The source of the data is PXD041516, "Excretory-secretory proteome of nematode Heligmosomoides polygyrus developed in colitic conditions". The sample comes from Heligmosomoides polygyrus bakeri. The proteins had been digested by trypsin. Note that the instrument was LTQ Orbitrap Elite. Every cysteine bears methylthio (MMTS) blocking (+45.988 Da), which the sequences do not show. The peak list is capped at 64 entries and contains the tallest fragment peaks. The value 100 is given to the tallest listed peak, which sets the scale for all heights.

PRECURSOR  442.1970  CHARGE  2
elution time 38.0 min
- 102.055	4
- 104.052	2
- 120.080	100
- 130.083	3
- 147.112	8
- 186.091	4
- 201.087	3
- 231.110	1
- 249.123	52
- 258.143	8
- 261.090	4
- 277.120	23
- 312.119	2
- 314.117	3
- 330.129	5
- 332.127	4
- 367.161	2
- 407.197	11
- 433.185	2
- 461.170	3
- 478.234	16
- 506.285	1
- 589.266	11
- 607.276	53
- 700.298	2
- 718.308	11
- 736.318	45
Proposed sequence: FEEAMEK
Certainty: 0.99
Modified residues: none
Molecular formula: C38H58N8O14S
Theoretical neutral mass: 882.3793 Da
Share of listed intensity explained: 96%
Stretches of unproven order: M5-E6
Annotated peaks: 102.055 is E immonium, 104.052 is M immonium, 120.080 is F immonium, 147.112 is y1, 201.087 is internal EA, 231.110 is y4-NH3^2+, 249.123 is a2, 258.143 is y2-H2O, 261.090 is internal ME, 277.120 is b2, 312.119 is internal EEA-H2O, 314.117 is internal EAM-H2O, 330.129 is internal EEA, 332.127 is internal EAM, 407.197 is y3, 461.170 is internal EEAM, 478.234 is y4, 589.266 is y5-H2O, 607.276 is y5, 718.308 is y6-H2O, 736.318 is y6